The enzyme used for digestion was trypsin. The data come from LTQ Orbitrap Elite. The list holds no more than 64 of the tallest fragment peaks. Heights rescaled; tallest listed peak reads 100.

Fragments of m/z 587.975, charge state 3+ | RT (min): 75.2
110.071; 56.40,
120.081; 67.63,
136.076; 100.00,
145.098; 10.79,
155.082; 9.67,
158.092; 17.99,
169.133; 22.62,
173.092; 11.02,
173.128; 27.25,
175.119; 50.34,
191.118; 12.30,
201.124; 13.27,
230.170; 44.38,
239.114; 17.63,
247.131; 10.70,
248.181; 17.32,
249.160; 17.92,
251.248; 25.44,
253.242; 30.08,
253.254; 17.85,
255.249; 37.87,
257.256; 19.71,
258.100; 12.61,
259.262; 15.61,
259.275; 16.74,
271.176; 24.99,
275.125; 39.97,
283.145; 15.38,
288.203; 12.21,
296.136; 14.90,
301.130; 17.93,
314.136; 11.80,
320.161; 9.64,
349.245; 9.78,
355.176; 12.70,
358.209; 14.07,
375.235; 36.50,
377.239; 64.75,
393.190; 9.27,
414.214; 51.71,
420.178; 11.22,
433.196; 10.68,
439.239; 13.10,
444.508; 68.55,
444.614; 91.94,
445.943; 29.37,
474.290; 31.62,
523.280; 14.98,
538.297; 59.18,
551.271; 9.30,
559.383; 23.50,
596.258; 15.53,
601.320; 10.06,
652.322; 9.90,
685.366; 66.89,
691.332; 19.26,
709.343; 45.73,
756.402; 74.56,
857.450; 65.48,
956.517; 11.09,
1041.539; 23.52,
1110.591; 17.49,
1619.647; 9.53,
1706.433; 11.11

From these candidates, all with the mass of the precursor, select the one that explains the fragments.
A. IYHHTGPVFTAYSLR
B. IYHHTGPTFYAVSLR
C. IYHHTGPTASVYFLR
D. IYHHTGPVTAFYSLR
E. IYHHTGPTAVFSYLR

Choose D, IYHHTGPVTAFYSLR.

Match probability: 0.99
Fragment ions: {"175.12": "y1", "288.20": "y2", "375.24": "y3", "538.30": "y4", "685.37": "y5", "756.40": "y6", "857.45": "y7", "956.52": "y8", "1110.59": "y10", "414.21": "b3", "551.27": "b4", "652.32": "b5", "709.34": "b6", "355.18": "b6^2", "158.09": "y1-NH3", "271.18": "y2-NH3", "358.21": "y3-NH3", "691.33": "b6-H2O", "249.16": "a2", "523.28": "a4", "145.10": "int(TA-CO)", "155.08": "int(GP)", "173.09": "int(TA)", "173.13": "int(VT-CO)", "201.12": "int(VT)", "239.11": "int(HT)", "247.13": "int(HH-CO)", "275.13": "int(HH)", "296.14": "int(HTG)", "301.13": "int(YH)", "320.16": "int(TAF)", "393.19": "int(HTGP)", "433.20": "int(HHTG)", "110.07": "Imm-H", "120.08": "Imm-F", "136.08": "Imm-Y"}